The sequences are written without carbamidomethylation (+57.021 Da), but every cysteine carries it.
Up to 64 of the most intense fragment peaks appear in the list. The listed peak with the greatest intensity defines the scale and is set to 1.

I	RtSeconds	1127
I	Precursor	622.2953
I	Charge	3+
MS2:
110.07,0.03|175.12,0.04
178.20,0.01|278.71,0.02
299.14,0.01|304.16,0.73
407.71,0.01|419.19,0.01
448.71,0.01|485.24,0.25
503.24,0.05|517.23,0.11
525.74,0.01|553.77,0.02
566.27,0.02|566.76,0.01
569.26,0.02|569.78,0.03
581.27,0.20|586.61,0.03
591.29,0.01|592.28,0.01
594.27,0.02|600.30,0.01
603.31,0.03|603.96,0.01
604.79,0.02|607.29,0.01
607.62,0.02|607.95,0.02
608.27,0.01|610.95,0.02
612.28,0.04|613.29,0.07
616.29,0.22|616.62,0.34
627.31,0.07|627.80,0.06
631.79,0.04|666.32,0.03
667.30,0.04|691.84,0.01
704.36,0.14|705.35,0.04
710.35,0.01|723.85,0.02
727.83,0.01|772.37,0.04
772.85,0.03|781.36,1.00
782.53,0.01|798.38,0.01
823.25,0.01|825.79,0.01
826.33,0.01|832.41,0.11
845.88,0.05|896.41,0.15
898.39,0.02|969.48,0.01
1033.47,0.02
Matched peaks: 175.12 y(1) +R; 304.16 y(2) +E; 419.19 y(3) +D; 603.31 y(5) +AL; 704.36 y(6) +T; 832.41 y(7) +Q; 969.48 y(8) +H; 485.24 y(8)++; 553.77 y(9)++ +H; 627.31 y(10)++ +F; 612.28 b(4); 896.41 b(6) +FH; 448.71 b(6)++; 1033.47 b(7) +H; 517.23 b(7)++; 581.27 b(8)++ +Q; 631.79 b(9)++ +T; 667.30 b(10)++ +A; 723.85 b(11)++ +L; 781.36 b(12)++ +D; 845.88 b(13)++ +E; 407.71 y(7)-H2O++; 594.27 b(4)-H2O; 772.37 b(12)-H2O++; 772.85 b(12)-NH3++; 299.14 a(2); 616.29 precursor-H2O+++; 616.62 precursor-NH3+++; 110.07 imm H
Candidates, best first:
- YYREFHHQTALDER	99%
Calculated mass: 1863.8652 Da
Bonds covered: 10 of 13
Observed mass: 1863.864 Da
Stretches of unproven order: Y1-E4

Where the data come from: The sample: run type: standard. MS2 fragmentation method: HCD. Sample: chemically synthesised peptides.